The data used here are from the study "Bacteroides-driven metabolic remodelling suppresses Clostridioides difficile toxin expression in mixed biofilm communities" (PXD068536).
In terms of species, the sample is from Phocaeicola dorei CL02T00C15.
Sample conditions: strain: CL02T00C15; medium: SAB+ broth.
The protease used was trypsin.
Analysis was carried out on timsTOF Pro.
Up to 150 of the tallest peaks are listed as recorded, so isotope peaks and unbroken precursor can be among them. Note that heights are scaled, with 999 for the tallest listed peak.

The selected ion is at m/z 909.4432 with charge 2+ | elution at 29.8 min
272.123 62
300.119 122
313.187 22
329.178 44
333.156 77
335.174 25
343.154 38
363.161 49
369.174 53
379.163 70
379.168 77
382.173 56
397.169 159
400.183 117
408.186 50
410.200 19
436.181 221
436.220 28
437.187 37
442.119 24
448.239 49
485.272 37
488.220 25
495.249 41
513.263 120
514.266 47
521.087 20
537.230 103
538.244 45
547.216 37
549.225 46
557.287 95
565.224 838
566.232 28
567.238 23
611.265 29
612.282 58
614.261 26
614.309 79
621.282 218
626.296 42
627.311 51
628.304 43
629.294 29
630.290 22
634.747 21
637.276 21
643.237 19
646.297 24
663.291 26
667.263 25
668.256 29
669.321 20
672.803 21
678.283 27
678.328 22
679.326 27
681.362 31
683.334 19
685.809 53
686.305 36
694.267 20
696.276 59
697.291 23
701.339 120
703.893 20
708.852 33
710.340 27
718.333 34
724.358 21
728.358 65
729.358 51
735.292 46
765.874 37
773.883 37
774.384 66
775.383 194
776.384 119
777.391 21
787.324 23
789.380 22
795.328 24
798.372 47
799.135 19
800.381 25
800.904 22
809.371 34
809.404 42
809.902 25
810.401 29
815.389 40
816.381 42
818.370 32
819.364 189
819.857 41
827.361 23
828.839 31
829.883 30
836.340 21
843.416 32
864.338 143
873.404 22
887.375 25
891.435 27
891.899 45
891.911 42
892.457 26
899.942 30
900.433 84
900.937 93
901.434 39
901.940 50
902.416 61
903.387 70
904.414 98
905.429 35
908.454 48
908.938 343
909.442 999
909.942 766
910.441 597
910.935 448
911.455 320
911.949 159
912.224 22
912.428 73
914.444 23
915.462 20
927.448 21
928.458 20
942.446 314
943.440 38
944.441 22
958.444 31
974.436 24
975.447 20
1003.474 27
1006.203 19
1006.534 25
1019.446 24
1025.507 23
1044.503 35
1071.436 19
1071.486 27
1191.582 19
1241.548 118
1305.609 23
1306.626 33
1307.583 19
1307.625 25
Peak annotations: 448.239 is y4, 678.328 is y6, 775.383 is y7, 904.414 is y8, 1003.474 is y9, 1191.582 is y11, 1305.609 is y12, 773.883 is y15^2+, 809.404 is y16^2+, 272.123 is b3, 343.154 is b4, 400.183 is b5, 513.263 is b6, 627.311 is b7, 728.358 is b8, 815.389 is b9, 914.444 is b10, 329.178 is y3-18, 701.339 is y13-17^2+, 800.381 is y16-18^2+, 800.904 is y16-17^2+, 382.173 is b5-18, 495.249 is b6-18, 710.340 is b8-18, 798.372 is b9-17, 1025.507 is b11-18, 485.272 is a6, 900.433 is prec-18^2+, 909.442 is prec^2+, 313.187 is int AAGI, 514.266 is b6 iso1, 729.358 is b8 iso1, 774.384 is y15^2+ iso1, 776.384 is y7 iso1, 777.391 is y7 iso2, 809.902 is y16^2+ iso1, 810.401 is y16^2+ iso2, 900.937 is prec-18^2+ iso1, 901.434 is prec-18^2+ iso2, 901.940 is prec-18^2+ iso3, 909.942 is prec^2+ iso1, 910.441 is prec^2+ iso2, 910.935 is prec^2+ iso3
Candidate: EAAAGINTSVEPTETEAK
Conf.: 99%
Lower-ranked matches: none in contention
Chemical formula: C75H124N20O32; Error: +1.5 ppm; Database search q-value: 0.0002; Measured neutral mass: 1816.872 Da; Residues the ladder does not order: E1-A2, T13-E14, T15-K18